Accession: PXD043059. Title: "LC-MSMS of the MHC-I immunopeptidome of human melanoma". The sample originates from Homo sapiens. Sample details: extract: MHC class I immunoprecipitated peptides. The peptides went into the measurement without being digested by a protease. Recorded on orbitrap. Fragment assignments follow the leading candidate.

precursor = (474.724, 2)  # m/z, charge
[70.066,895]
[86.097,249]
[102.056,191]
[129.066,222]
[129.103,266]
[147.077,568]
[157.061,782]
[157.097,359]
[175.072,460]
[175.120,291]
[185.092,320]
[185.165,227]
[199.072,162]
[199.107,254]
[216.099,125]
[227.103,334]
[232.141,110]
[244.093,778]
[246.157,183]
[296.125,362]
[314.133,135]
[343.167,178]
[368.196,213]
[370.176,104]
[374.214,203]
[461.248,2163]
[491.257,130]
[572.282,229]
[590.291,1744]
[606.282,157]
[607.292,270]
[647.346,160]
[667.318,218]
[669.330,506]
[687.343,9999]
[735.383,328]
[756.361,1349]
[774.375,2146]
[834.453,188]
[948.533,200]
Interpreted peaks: y1+ at 175.12 | y2+ at 246.16 | y3+ at 374.21 | y4+ at 461.25 | y5+ at 590.29 | y6+ at 687.34 | y7+ at 774.38 | b2+ at 175.07 | y5-H2O+ at 572.28 | y6-H2O+ at 669.33 | y7-H2O+ at 756.36 | b2-H2O+ at 157.06 | b3-H2O+ at 244.09 | a2+ at 147.08 | internal SP-CO at 157.10 | internal SP at 185.09 | internal PE-CO at 199.11 | internal SQ at 216.10 | internal PE at 227.10 | internal SPE-H2O at 296.13 | internal SPE at 314.13 | imm(P) at 70.07 | imm(E) at 102.06
Best hit: SSSPESQAR, confident, 99%
Modifications: none; Theoretical neutral mass: 947.4308 Da; Bonds covered: 7 of 8; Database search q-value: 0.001; Stretches of unproven order: none